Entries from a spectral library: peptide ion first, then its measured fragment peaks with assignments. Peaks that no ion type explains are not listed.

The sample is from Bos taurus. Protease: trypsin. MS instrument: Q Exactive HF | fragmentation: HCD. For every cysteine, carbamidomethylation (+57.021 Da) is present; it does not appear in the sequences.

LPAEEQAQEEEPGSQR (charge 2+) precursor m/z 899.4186
[169.097, 146] [int PA]
[175.119, 123] [y1]
[183.149, 180] [a2]
[211.145, 205] [b2]
[282.183, 105] [b3]
[298.141, 300] [int PAE]
[303.178, 52] [y2]
[383.226, 42] [a4]
[411.224, 166] [b4]
[427.181, 164] [int PAEE]
[512.270, 84] [a5]
[527.255, 77] [y5-NH3]
[540.270, 123] [b5]
[544.283, 1000] [y5]
[555.243, 144] [int PAEEQ]
[626.281, 98] [int PAEEQA]
[640.332, 50] [a6]
[668.326, 125] [b6]
[673.328, 226] [y6]
[739.362, 92] [b7]
[784.358, 59] [y7-H2O]
[802.367, 258] [y7]
[833.868, 87] [y15-H2O 2+]
[842.879, 395] [y15 2+]
[867.423, 61] [b8]
[890.402, 55] [p-H2O 2+]
[890.911, 113] [p-NH3 2+]
[931.411, 350] [y8]
[996.466, 45] [b9]
[1041.459, 76] [y9-H2O]
[1042.454, 104] [y9-NH3]
[1059.466, 403] [y9]
[1125.514, 47] [b10]
[1130.508, 630] [y10]
[1240.568, 44] [y11-H2O]
[1241.547, 122] [y11-NH3]
[1254.549, 87] [b11]
[1258.569, 323] [y11]
[1369.597, 42] [y12-H2O]
[1387.603, 315] [y12]
[1516.661, 188] [y13]
[1570.654, 52] [y14-NH3]
[1587.696, 281] [y14]
[1684.759, 50] [y15]
Est. probability: 0.99

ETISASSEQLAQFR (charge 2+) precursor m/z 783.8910
[120.081, 753] [Imm-F]
[158.094, 189] [y1-NH3]
[175.119, 669] [y1]
[213.087, 454] [b2-H2O]
[231.097, 307] [b2]
[326.175, 256] [b3-H2O]
[521.283, 258] [y4]
[634.366, 178] [y5]
[762.429, 216] [y6]
[891.469, 207] [y7]
[978.505, 593] [y8]
[1065.536, 1000] [y9]
[1136.570, 437] [y10]
[1223.601, 778] [y11]
Est. probability: 0.99

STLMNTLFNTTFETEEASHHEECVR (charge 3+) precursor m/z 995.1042
[171.077, 212] [b2-H2O]
[175.119, 351] [y1]
[189.087, 355] [b2]
[216.098, 195] [int NT]
[284.161, 1000] [b3-H2O]
[302.172, 364] [b3]
[563.259, 204] [y4]
[692.302, 310] [y5]
[829.361, 510] [y6]
[880.375, 200] [y14 2+]
[930.893, 213] [y15 2+]
[966.422, 298] [y7]
[981.413, 236] [y16 2+]
[1029.922, 161] [y17-NH3 2+]
[1038.440, 349] [y17 2+]
[1053.450, 295] [y8]
[1103.467, 288] [y18-NH3 2+]
[1111.978, 774] [y18 2+]
[1124.483, 249] [y9]
[1168.521, 311] [y19 2+]
[1210.538, 168] [y20-NH3 2+]
[1219.048, 205] [y20 2+]
[1253.532, 239] [y10]
[1267.564, 271] [y21-NH3 2+]
[1276.063, 302] [y21 2+]
[1382.564, 152] [y11]
[1483.620, 342] [y12]
[1612.645, 263] [y13]
[1860.786, 147] [y15]
Est. probability: 0.90